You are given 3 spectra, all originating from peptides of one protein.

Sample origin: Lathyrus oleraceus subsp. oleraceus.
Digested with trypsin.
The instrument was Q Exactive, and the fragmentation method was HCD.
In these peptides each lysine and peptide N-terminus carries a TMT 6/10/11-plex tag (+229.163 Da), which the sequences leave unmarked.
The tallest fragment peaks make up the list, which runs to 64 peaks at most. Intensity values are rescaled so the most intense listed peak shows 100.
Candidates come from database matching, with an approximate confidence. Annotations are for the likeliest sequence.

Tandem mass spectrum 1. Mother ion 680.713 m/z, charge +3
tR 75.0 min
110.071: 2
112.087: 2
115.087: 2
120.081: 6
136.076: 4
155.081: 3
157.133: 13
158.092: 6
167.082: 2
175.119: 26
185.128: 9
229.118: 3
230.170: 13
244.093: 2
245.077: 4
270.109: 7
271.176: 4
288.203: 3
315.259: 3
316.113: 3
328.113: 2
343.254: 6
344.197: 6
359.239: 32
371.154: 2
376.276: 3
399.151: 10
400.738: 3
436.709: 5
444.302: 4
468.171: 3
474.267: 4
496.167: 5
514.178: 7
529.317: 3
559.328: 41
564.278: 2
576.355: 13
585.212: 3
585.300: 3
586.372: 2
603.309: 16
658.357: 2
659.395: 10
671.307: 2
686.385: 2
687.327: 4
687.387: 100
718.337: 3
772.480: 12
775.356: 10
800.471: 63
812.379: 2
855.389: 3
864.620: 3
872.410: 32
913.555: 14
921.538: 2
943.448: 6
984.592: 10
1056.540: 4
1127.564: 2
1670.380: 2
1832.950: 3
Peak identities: 175.12 y1 +R | 288.20 y2 +L | 359.24 y3 +A | 474.27 y4 +D | 603.31 y5 +E | 718.34 y6 +D | 775.36 y7 +G | 872.41 y8 +P | 436.71 y8++ | 943.45 y9 +A | 1056.54 y10 +I | 1127.56 y11 +A | 343.25 b1 +L | 444.30 b2 +T | 559.33 b3 +D | 687.39 b4 +Q | 800.47 b5 +I | 913.56 b6 +L | 984.59 b7 +A | 158.09 y1-NH3 | 271.18 y2-NH3 | 585.30 y5-H2O | 855.39 y8-NH3 | 315.26 a1 | 659.40 a4 | 772.48 a5 | 155.08 internal PG | 157.13 internal LA-CO | 185.13 internal LA | 244.09 internal DQ | 245.08 internal DE | 270.11 internal PGD | 316.11 internal EDA | 399.15 internal PGDE | 514.18 internal PGDED | 585.21 internal PGDEDA | 112.09 imm. R-NH3 | 230.17 intact tag
Suggested sequence: LTDQILAIAPGDEDALR
Reliability: near certain

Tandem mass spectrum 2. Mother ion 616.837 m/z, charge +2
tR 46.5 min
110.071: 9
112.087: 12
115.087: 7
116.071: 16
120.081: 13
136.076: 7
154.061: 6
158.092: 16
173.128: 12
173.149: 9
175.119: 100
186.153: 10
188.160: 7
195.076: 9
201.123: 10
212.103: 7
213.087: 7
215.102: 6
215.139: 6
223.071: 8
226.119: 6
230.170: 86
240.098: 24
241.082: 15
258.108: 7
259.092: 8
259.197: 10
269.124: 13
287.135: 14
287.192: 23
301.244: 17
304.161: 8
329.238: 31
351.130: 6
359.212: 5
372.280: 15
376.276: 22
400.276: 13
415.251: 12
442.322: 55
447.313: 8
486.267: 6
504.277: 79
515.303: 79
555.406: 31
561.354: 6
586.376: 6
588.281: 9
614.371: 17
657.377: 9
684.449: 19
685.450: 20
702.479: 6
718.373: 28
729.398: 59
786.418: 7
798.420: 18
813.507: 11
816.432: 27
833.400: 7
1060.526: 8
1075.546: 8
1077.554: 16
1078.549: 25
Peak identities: 175.12 y1 +R | 304.16 y2 +E | 504.28 y4 +SL | 718.37 y6 +VD | 833.40 y7 +D | 287.19 b1 +G | 400.28 b2 +I | 515.30 b3 +D | 614.37 b4 +V | 729.40 b5 +D | 816.43 b6 +S | 158.09 y1-NH3 | 287.14 y2-NH3 | 486.27 y4-H2O | 798.42 b6-H2O | 259.20 a1 | 372.28 a2 | 586.38 a4 | 173.13 internal SL-CO | 201.12 internal SL | 215.10 internal DV | 112.09 imm. R-NH3 | 230.17 intact tag
Suggested sequence: GIDVDSLER
Reliability: near certain

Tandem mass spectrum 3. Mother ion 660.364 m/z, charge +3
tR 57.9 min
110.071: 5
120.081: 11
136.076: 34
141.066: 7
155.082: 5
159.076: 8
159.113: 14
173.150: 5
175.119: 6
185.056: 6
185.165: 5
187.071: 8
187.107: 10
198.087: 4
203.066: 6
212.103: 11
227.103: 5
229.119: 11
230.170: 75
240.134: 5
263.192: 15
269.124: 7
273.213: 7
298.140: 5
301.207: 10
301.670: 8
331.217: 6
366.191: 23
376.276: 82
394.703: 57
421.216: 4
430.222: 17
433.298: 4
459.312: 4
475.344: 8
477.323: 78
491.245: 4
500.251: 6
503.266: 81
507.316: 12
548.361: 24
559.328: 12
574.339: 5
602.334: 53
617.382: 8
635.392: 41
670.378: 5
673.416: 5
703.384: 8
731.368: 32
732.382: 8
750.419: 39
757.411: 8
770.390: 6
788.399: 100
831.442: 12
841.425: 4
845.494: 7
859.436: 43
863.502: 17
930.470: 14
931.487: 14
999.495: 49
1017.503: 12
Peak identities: 376.28 y1 +K | 477.32 y2 +T | 548.36 y3 +A | 635.39 y4 +S | 750.42 y5 +D | 863.50 y6 +L | 301.21 b1 +A | 503.27 b3 +SD | 602.33 b4 +V | 788.40 b6 +EG | 859.44 b7 +A | 930.47 b8 +A | 1017.50 b9 +S | 459.31 y2-H2O | 617.38 y4-H2O | 845.49 y6-H2O | 770.39 b6-H2O | 841.43 b7-H2O | 999.50 b9-H2O | 273.21 a1 | 574.34 a4 | 831.44 a7 | 141.07 internal AS-H2O | 159.08 internal AS | 159.11 internal SV-CO | 185.06 internal SD-H2O | 187.07 internal EG | 187.11 internal SV | 203.07 internal SD | 229.12 internal VE | 230.17 intact tag
Suggested sequence: ASDVEGAASVLDSATK
Reliability: near certain

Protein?
Signal recognition particle subunit SRP72 (KIW84_072006, A0A9D4VM97, Pisum sativum).

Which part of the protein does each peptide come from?
LTDQILAIAPGDEDALR (40-56), ASDVEGAASVLDSATK (430-445), GIDVDSLER (524-532).

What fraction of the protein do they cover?
Out of 669 residues, 42; that is 6%.